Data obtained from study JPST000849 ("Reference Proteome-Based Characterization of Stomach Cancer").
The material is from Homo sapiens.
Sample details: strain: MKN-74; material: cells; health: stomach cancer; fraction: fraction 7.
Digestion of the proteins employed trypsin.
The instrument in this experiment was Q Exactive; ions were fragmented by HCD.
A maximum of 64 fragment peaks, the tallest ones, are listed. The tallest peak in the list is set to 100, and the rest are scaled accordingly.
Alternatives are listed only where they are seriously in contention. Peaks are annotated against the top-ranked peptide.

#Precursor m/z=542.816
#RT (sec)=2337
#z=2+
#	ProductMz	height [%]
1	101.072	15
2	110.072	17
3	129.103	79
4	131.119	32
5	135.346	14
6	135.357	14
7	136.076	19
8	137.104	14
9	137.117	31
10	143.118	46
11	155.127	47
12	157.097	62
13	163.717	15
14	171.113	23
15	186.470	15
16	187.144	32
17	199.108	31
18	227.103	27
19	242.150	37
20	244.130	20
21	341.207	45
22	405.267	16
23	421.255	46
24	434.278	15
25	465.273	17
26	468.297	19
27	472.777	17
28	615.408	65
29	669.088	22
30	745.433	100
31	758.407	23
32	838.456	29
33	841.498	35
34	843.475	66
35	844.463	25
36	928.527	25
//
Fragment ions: 155.13: y1+ +K(+8), 405.27: y3+ +HL, 615.41: y5+ +PI, 841.50: y7+ +PE, 421.26: y7++, 928.53: y8+ +S, 157.10: b2+ +GV, 244.13: b3+ +S, 137.12: y1-H2O+, 129.10: a2+, 110.07: imm H
Best candidate: GVSPEPIHLK(+8)
Estimated probability: 99%
PTMs: a heavy SILAC label on K10
Molecular formula: C43[13C]6H81N11[15N]2O14
Explained intensity: 38%
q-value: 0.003
Protein: Dynamin-1-like protein (DNM1L, O00429)
Protein positions: 124-133
Measured neutral mass: 1083.617 Da
Residues the ladder does not order: G1-V2, P4-E5, P6-I7, H8-L9